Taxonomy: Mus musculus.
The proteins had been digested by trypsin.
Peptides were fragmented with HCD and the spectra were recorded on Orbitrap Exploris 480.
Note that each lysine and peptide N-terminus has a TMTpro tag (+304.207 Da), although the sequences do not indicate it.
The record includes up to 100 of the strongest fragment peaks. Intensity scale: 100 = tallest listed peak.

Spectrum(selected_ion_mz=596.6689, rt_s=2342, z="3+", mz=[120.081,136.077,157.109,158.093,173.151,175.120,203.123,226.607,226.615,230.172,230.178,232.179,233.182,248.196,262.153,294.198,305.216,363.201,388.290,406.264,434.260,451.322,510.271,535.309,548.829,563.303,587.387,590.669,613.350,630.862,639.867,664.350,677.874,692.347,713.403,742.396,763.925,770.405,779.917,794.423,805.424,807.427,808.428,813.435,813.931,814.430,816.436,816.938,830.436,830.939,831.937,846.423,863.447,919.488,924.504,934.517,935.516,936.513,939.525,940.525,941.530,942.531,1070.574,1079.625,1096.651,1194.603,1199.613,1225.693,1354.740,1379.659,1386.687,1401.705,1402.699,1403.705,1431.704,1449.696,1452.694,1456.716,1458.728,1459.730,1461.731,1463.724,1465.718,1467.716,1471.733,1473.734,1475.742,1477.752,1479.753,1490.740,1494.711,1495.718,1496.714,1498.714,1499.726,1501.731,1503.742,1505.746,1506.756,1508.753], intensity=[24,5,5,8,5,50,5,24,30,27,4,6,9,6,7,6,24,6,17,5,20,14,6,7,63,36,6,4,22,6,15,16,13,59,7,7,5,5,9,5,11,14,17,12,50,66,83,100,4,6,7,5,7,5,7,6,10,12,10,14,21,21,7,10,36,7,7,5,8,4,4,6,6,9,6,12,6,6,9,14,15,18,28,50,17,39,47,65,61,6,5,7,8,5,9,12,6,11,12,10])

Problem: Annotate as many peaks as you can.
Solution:
- 175.12: y1 +R
- 262.15: y2 +S
- 363.20: y3 +T
- 510.27: y4 +F
- 1096.65: y7 +PGK
- 548.83: y7++
- 1225.69: y8 +E
- 613.35: y8++
- 1354.74: y9 +E
- 677.87: y9++
- 434.26: b1 +E
- 563.30: b2 +E
- 692.35: b3 +E
- 846.42: b5 +PG
- 639.87: b6++ +K
- 713.40: b7++ +F
- 763.93: b8++ +T
- 157.11: y1-H2O
- 158.09: y1-NH3
- 1079.63: y7-NH3
- 630.86: b6-H2O++
- 406.26: a1
- 535.31: a2
- 664.35: a3
- 590.67: parent-H2O+++
- 587.39: int(PGK)
- 120.08: imm(F)
- 305.22: cleaved tag

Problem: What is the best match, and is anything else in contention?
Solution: EEEPGKFTSR
Conf.: 99%

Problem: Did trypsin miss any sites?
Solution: 1, on the C-terminal side of K6.